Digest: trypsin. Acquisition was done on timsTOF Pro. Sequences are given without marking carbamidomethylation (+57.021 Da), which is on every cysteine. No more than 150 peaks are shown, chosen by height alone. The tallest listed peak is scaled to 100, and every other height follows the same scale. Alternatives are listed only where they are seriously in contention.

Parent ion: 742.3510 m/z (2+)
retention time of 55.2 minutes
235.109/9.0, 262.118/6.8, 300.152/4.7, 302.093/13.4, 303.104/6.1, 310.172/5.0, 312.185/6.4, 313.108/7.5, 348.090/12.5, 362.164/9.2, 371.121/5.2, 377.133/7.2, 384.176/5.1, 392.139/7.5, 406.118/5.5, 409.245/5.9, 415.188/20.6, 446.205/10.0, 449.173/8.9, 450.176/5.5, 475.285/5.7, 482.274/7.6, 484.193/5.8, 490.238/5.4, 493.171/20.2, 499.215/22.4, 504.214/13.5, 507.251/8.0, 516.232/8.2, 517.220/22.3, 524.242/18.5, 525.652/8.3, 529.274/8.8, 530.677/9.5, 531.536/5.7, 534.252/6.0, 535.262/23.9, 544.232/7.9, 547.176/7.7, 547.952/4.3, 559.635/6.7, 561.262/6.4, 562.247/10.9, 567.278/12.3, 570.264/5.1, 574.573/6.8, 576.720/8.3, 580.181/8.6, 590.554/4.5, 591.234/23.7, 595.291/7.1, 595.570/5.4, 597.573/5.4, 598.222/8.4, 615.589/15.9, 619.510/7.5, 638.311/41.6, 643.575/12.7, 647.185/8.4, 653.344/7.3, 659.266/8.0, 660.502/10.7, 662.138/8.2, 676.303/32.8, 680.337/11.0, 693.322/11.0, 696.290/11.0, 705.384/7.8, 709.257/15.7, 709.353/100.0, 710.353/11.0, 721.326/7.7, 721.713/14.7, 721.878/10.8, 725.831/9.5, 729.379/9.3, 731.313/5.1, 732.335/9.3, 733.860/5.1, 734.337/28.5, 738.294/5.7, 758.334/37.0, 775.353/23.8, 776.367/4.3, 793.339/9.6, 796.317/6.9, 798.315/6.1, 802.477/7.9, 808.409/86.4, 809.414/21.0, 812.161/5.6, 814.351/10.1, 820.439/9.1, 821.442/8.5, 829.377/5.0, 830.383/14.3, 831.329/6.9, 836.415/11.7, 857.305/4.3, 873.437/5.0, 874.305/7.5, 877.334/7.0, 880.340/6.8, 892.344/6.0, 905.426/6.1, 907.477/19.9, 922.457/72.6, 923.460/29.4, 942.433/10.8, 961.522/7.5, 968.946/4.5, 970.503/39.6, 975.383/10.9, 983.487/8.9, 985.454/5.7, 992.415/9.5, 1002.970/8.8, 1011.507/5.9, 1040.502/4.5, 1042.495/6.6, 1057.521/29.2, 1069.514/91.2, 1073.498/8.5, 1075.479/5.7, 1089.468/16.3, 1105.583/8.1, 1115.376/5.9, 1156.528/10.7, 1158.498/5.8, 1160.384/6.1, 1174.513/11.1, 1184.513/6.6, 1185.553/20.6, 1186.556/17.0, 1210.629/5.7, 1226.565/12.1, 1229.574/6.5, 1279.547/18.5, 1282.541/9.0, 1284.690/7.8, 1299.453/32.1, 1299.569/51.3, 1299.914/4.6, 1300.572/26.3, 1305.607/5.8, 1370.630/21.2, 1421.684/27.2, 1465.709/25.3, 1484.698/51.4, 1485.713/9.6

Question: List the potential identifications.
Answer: IADDFNVANDVYK [0.99]

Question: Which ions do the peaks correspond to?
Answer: 709.35 -> y6 | 1069.51 -> y9 | 808.41 -> y7 | 922.46 -> y8 | 1299.57 -> y11 | 638.31 -> y5 | 758.33 -> b7-NH3 | 676.30 -> b6 | 923.46 -> y8 13C | 1300.57 -> y11 13C | 535.26 -> y9(2+) | 775.35 -> b7 | 1370.63 -> y12 | 809.41 -> y7 13C | 415.19 -> b4 | 1174.51 -> b11 | 710.35 -> y6 13C | 562.25 -> b5 | 942.43 -> b9-H2O | 1156.53 -> b11-H2O | 1282.54 -> y11-NH3 | 659.27 -> b6-NH3 | 507.25 -> y4-NH3 | 544.23 -> b5-H2O | 905.43 -> y8-NH3 | 534.25 -> a5 | 409.25 -> y3 | 1075.48 -> b10 | 829.38 -> b8-NH3 | 310.17 -> y2 | 300.15 -> b3

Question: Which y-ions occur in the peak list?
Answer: y2, y3, y5, y6, y7, y8, y9, y11 and y12.

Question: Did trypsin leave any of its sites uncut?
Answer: No, none.

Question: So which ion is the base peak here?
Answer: The peak at m/z 709.353 comes from y6, that is, the last 6 residues (ANDVYK), charge 1+.

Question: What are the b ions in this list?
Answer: b3, b4, b5, b6, b7, b10 and b11.